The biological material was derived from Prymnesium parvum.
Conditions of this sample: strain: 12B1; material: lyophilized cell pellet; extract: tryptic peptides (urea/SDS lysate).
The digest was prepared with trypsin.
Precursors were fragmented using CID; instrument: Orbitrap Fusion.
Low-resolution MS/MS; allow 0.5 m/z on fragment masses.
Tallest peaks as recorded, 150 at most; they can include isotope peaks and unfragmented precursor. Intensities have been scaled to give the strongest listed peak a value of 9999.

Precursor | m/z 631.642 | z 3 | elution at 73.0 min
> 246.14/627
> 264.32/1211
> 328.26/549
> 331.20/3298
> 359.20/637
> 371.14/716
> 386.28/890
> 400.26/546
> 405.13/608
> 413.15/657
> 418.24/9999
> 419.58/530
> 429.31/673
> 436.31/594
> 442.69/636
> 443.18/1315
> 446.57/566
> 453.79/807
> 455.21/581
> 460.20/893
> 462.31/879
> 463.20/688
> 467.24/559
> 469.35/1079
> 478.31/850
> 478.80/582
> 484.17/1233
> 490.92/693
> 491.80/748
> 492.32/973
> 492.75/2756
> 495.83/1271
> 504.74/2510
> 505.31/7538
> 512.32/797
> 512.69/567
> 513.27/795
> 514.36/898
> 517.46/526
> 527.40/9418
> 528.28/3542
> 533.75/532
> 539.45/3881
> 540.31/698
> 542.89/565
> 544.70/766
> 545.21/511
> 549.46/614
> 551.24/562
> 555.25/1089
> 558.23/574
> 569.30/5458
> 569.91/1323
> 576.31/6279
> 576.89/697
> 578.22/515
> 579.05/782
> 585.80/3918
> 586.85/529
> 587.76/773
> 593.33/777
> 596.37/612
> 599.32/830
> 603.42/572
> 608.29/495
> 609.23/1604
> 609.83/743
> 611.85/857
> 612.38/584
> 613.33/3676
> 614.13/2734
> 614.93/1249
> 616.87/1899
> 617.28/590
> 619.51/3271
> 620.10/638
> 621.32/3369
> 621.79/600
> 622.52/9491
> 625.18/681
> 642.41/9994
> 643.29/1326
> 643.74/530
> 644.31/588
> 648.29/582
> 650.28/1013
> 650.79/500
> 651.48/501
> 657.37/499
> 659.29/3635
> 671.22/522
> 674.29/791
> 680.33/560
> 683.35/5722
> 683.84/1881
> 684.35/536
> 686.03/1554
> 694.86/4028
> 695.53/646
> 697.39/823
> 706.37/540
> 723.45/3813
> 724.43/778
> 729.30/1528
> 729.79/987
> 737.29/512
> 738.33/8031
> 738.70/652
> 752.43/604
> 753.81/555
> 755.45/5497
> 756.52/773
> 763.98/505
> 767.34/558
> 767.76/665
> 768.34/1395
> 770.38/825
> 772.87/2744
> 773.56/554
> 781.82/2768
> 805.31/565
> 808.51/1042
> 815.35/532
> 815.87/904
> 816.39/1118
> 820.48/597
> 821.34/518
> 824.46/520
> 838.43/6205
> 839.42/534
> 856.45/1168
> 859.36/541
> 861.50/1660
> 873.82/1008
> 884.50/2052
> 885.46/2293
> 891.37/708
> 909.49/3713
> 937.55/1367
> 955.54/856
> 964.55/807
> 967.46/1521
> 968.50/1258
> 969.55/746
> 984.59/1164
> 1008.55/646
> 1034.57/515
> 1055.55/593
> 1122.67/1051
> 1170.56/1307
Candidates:
1) KLENGDIDVADFASSPSK - high, 99%
PTMs: none; Calculated mass: 1891.9163 Da; Explained intensity: 36%; Bonds covered: 10 of 17; Source protein: enoyl-[acyl-carrier-protein] reductase (AB1Y20_017248, A0AB34JLX0); Location: 586-603; Protein's organism: Prymnesium parvum; Order not shown by the fragments: K1-D6, P16-K18
Peak assignments:
418.24: y4
738.33: b14^2
505.31: y5
576.31: y6
838.43: y8
694.86: b13^2
585.80: b11^2
723.45: y7
909.49: y9
659.29: b12^2
331.20: y3
781.82: b15^2
492.75: b9^2
772.87: b15-18^2
504.74: y10^2
885.46: b8
686.03: b13-18^2
443.18: b8^2
1170.56: b11
984.59: b9
514.36: a5
770.38: b7
724.43: y7 M+1
1008.55: y10
752.43: b7-18
1055.55: b10
455.21: y9^2
467.24: b4-18
400.26: y4-18
706.37: y7-17
839.42: y8 M+1
657.37: b6